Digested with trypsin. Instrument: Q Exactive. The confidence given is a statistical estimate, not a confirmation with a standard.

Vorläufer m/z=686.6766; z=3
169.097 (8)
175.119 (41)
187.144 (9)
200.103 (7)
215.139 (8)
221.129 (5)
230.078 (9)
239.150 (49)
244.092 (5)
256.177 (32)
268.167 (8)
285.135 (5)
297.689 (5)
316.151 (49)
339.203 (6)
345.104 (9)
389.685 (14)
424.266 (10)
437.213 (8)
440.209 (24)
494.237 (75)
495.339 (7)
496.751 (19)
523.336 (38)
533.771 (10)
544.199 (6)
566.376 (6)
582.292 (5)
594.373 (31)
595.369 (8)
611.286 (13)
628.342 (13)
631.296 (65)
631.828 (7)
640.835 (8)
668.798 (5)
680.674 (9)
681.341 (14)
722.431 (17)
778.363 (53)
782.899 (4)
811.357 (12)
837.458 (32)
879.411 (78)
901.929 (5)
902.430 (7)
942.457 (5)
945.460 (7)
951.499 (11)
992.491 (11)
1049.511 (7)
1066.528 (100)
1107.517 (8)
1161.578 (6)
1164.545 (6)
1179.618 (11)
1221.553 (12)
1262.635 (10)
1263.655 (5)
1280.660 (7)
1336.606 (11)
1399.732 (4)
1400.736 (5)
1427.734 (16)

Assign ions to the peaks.
169.097: internal-PA
175.119: y1
187.144: internal-IT-CO
200.103: internal-AQ
215.139: internal-IT
230.078: internal-DGG
239.150: b2-NH3
244.092: internal-QD
256.177: b2
268.167: internal-PAV
285.135: internal-FH
297.689: b6 2+
316.151: y5 2+
339.203: internal-PAVA
345.104: internal-DGGD
389.685: y6 2+
424.266: b4
437.213: y3
440.209: y7 2+
494.237: y4
495.339: a5
496.751: y8 2+
523.336: b5
533.771: b11 2+
566.376: a6
582.292: internal-PAVAQD
594.373: b6
611.286: y11 2+
631.296: y5
631.828: b13-H2O 2+
640.835: b13 2+
668.798: y12 2+
680.674: prec-H2O 3+
722.431: b7
778.363: y6
782.899: b15 2+
837.458: b8
879.411: y7
901.929: y17 2+
902.430: y17 2+ 13C
942.457: b18 2+
951.499: b10
992.491: y8
1049.511: b11-NH3
1066.528: b11
1107.517: y9
1164.545: y10
1179.618: b12
1280.660: b13
1399.732: a14
1400.736: a14 13C
1427.734: b14

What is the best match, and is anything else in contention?
VRPAVAQDGGDITFHGFDR
Confidence: 99%
Close rivals: none found

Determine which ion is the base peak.
That peak, m/z 1066.528, is b11: the first 11 residues (VRPAVAQDGGD), charge 1+.

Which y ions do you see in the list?
y1, y3, y4, y5, y6, y7, y8, y9, y10, y11, y12 and y17.

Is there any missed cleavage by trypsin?
No, none.

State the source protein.
Nitrogen-fixing NifU domain protein (Pden_0531, A1AZE9), residues 123 to 141.